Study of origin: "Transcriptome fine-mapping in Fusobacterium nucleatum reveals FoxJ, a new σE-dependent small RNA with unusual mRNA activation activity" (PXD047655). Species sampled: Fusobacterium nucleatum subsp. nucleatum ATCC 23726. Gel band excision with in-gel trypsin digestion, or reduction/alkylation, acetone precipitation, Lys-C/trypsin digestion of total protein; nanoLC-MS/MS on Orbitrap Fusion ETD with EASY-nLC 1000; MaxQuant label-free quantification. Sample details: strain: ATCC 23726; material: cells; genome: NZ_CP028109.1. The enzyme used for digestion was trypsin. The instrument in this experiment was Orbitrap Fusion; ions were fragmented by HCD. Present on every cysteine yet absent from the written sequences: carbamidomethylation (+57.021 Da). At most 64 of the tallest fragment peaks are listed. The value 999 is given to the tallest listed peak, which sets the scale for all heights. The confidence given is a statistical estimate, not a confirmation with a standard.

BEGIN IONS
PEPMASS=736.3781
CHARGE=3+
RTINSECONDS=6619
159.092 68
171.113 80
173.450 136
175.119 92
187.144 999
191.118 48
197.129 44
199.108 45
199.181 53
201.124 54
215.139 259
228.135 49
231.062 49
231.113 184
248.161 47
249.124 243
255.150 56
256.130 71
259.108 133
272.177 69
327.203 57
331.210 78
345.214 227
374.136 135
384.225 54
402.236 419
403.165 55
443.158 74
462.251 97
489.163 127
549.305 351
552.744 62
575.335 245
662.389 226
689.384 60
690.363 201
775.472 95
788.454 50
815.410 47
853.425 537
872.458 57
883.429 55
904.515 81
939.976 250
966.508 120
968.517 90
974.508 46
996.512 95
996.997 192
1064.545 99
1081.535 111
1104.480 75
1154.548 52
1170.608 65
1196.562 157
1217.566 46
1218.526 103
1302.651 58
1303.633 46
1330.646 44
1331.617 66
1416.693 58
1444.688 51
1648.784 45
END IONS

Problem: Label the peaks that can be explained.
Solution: 248.16 y2, 345.21 y3, 402.24 y4, 549.31 y5, 662.39 y6, 775.47 y7, 904.52 y8, 1064.55 y9, 939.98 y16(2+), 997.00 y17(2+), 215.14 b2, 883.43 b8, 996.51 b9, 327.20 y3-18, 384.23 y4-18, 197.13 b2-18, 187.14 a2, 968.52 a9, 171.11 GL internal, 199.11 PT internal, 228.14 LN internal, 256.13 GPT internal, 403.17 CEI internal

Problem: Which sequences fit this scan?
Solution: TLNPERDGLFCEIIFGPTK
Assignment confidence: confident, 99%
Next best: none close

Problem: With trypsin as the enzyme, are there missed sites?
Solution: 1 in total, after R6.

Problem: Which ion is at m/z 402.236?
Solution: m/z 402.236 is assigned as y4, that is, the last 4 residues (GPTK), charge 1+.